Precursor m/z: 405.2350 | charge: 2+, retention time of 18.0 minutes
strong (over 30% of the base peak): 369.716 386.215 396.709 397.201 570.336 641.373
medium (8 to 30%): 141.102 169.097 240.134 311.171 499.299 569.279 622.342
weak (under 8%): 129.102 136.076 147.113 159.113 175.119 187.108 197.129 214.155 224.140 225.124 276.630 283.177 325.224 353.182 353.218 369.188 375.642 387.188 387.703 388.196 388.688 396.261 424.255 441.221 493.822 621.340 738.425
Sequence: APAALPNR
Probability correct: 99%
Formula: C35H60N12O10
Monoisotopic mass: 808.4555 Da
Precursor mass error: -0.1 ppm
Intensity explained: 69%
Backbone bonds with an ion: 6 of 7
Neutral mass: 808.455 Da
Residues the ladder does not order: P6-N7
Peak identities: a2 141.102 | b2 169.097 | y1 175.119 | b3 240.134 | a4 283.177 | b4 311.171 | internal PAAL 353.218 | y3-NH3 369.188 | y7++ 369.716 | y3 386.215 | a5 396.261 | b5 424.255 | y4 499.299 | y5 570.336 | y6 641.373 | y7 738.425

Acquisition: The sample: run type: standard. The peptide ions were fragmented by HCD. The peptides are synthetic standards.